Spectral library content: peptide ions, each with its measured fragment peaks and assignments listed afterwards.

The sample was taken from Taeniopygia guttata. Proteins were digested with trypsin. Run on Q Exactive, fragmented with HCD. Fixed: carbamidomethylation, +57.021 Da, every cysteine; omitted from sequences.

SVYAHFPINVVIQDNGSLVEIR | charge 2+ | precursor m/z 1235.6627
175.119,7 (y1)
181.109,2 (int AH-CO)
187.107,2 (b2)
196.213,5
196.324,3
209.103,3 (int AH)
257.139,5 (int HF-CO)
285.134,9 (int HF)
288.203,9 (y2)
350.171,6 (b3)
356.171,4 (int AHF)
372.166,4 (int YAH)
417.246,4 (y3)
421.206,5 (b4)
513.248,2
516.313,2 (y4)
519.235,3 (int YAHF)
530.272,23 (a5)
540.258,4 (b5-H2O)
542.275,2
558.267,40 (b5)
660.316,2
662.329,2
677.340,20 (a6)
687.326,8 (b6-H2O)
705.335,55 (b6)
773.452,2 (y7)
802.393,2 (b7)
868.561,2
887.494,19 (y8)
915.473,4 (b8)
957.032,2 (y17++)
1002.524,5 (y9)
1025.556,6 (y18++)
1029.510,3 (b9)
1030.529,2
1113.553,2 (y10-NH3)
1128.585,6 (b10)
1130.579,10 (y10)
1142.614,2 (y20++)
1143.097,2
1171.613,2
1226.645,2 (prec-H2O++)
1227.647,9 (b11)
1243.666,11 (y11)
1340.732,3 (b12)
1342.734,12 (y12)
1441.802,5 (y13)
1548.785,2
1555.845,8 (y14)
1583.828,4 (b14)
1649.829,3
1650.858,2
1668.939,3 (y15)
1669.922,2
1747.979,2 (y16-H2O)
1748.949,6 (y16-NH3)
1749.916,2
1762.931,2
1765.984,100 (y16)
1896.037,2 (y17-NH3)
1913.056,24 (y17)
2050.106,4 (y18)
2183.117,2 (b20)
Probability: 0.99

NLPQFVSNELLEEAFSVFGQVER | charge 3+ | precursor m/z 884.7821
183.113,8
200.139,47 (a2)
201.087,3 (int EA)
215.139,4 (int EL-CO)
217.098,6
226.118,24 (int PQ)
227.175,5 (int LL)
228.134,15 (b2)
231.098,4 (int EE-CO)
241.082,9 (int EE-H2O)
243.133,18 (int EL)
259.092,21 (int EE)
288.136,6
304.162,12 (y2)
312.119,4 (int EEA-H2O)
316.165,4
325.186,5 (b3)
330.129,8 (int EEA)
331.124,7 (int SNE)
333.156,4 (int FGQ)
372.176,12 (int LEE)
373.186,19 (int PQF)
403.229,12 (y3)
444.207,4 (int SNEL)
472.256,21 (int PQFV)
514.774,4
531.289,11 (y4)
557.292,4
559.286,4 (int PQFVS)
583.289,4 (b5-NH3)
588.309,64 (y5)
600.313,12 (b5)
671.377,3
673.329,5 (int PQFVSN)
682.352,4 (b6-NH3)
686.333,7
699.382,28 (b6)
718.355,3 (y6-NH3)
735.378,100 (y6)
785.355,4
786.403,4
802.373,16
815.371,6
834.445,34 (y7)
898.433,5
915.456,18
921.478,72 (y8)
1011.510,4
1012.488,6
1028.543,12
1029.506,18 (b9)
1068.547,54 (y9)
1125.558,6 (b10-NH3)
1139.585,23 (y10)
1141.615,5
1142.578,18 (b10)
1157.586,7
1255.670,7 (b11)
1268.631,16 (y11)
1286.625,6
1357.659,4
1385.699,3
1397.666,14 (y12)
1510.756,6 (y13)
Probability: 0.98

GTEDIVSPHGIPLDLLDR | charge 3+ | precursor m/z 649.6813
136.076,72
141.066,20 (b2-H2O)
147.113,40
155.081,11
157.134,60
159.076,22 (b2)
171.076,14
175.119,40 (y1)
185.128,100
185.164,24
199.072,29
199.107,20
199.181,48
201.123,15
204.134,20
211.144,15
213.086,10
213.159,12
227.102,42
227.175,36
233.127,15
233.166,21
235.120,31
240.134,19
245.076,13
256.165,79
261.158,14
263.136,18
270.108,13 (b3-H2O)
270.144,13
298.140,20
308.125,22
308.170,12
310.176,11
317.218,17
336.119,41
341.217,24
352.197,13
355.198,31
376.149,17
401.180,13
403.148,14 (b4)
494.260,15
498.213,11 (b5-H2O)
516.312,14 (y4)
574.824,18 (y10++)
580.316,12
612.313,11
631.334,10 (y5)
662.328,16
687.354,23
712.344,14
717.404,19
813.426,23
814.427,30
816.462,11
841.475,71 (y7)
889.477,14
1002.558,12
1011.583,28 (y9)
1072.557,11
1126.553,12
1223.609,47
1245.700,16 (y11)
Probability: 0.99